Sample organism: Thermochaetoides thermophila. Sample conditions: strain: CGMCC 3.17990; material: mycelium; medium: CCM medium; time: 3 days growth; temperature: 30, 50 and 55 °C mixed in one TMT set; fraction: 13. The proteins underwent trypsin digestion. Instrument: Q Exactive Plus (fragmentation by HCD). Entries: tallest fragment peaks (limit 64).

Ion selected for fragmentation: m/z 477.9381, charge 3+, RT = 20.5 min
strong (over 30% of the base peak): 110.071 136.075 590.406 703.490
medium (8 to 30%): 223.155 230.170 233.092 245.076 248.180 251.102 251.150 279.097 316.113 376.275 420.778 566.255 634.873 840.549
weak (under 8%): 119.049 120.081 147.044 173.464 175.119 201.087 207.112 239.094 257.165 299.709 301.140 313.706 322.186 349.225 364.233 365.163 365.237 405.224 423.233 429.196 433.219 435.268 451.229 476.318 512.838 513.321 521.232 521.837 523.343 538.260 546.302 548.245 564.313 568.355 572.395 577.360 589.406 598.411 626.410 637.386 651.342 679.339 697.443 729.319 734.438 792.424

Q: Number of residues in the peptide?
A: It contains 10 residues.

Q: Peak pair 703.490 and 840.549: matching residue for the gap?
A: Between the peaks lies a gap of 137.059, matching histidine (H), for which the residue mass is 137.059.

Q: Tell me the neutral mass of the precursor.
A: With 1.00728 as the proton mass, (m/z − 1.00728) × 3 = 1430.792 Da.

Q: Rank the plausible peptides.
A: YDEALHILTK(tmt)
How sure: 0.99

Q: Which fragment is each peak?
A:
110.071: immonium H
136.075: immonium Y
201.087: internal EA
223.155: internal LH-CO
230.170: whole tag
245.076: internal DE
251.102: a2
251.150: internal LH
279.097: b2
316.113: internal DEA
322.186: internal ALH
364.233: internal LHI
365.163: b6++
376.275: y1
420.778: y5++
429.196: internal DEAL
435.268: internal ALHI
451.229: internal EALH
512.838: y7++
568.355: y8-H2O++
572.395: y3-H2O
577.360: y8++
590.406: y3
634.873: y9++
703.490: y4
729.319: b6
840.549: y5